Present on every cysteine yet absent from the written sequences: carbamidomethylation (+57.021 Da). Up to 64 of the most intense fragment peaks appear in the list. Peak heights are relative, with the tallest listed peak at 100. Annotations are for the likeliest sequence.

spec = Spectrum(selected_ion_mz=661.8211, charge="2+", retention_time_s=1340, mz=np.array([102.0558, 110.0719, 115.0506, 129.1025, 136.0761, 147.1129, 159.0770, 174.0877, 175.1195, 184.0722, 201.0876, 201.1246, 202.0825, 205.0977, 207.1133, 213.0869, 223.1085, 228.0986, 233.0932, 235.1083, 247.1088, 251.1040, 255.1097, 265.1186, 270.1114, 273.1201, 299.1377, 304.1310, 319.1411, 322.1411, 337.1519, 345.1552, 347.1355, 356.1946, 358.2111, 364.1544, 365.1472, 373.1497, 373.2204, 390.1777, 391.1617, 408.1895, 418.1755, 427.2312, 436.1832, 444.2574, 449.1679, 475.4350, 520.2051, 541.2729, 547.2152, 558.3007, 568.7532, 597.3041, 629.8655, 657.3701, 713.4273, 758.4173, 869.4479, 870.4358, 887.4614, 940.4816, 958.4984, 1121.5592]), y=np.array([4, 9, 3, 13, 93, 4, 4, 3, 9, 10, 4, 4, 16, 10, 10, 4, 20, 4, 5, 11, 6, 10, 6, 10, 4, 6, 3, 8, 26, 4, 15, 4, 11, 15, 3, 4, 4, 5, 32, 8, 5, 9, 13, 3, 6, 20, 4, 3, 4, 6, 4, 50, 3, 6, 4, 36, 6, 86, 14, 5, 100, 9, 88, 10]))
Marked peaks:
* 175.1195 = y1 +R
* 373.2204 = y3 +PT
* 444.2574 = y4 +A
* 558.3007 = y5 +N
* 657.3701 = y6 +V
* 758.4173 = y7 +T
* 887.4614 = y8 +E
* 958.4984 = y9 +A
* 1121.5592 = y10 +Y
* 115.0506 = b2 +GG
* 202.0825 = b3 +S
* 365.1472 = b4 +Y
* 436.1832 = b5 +A
* 356.1946 = y3-NH3
* 427.2312 = y4-NH3
* 541.2729 = y5-NH3
* 869.4479 = y8-H2O
* 870.4358 = y8-NH3
* 940.4816 = y9-H2O
* 184.0722 = b3-H2O
* 347.1355 = b4-H2O
* 418.1755 = b5-H2O
* 547.2152 = b6-H2O
* 174.0877 = a3
* 337.1519 = a4
* 408.1895 = a5
* 201.0876 = int. AE
* 201.1246 = int. TV
* 207.1133 = int. YA-CO
* 223.1085 = int. SY-CO
* 233.0932 = int. SY-H2O
* 235.1083 = int. YA
* 251.1040 = int. SY
* 304.1310 = int. SYA-H2O
* 322.1411 = int. SYA
* 102.0558 = immonium E
* 136.0761 = immonium Y
Peptide candidates:
- GGSYAETVNAPTR [99%]
Modifications: none
Precursor mass error: +1.1 ppm
Explained intensity: 82%
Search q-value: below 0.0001
Neutral mass: 1321.628 Da

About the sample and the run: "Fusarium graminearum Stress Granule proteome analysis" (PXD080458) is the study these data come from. Organism of origin: Fusarium graminearum. Recorded for this sample: extract: stress granule-enriched fraction. Proteins were proteolysed with trypsin. Mass spectrometer used: Q Exactive.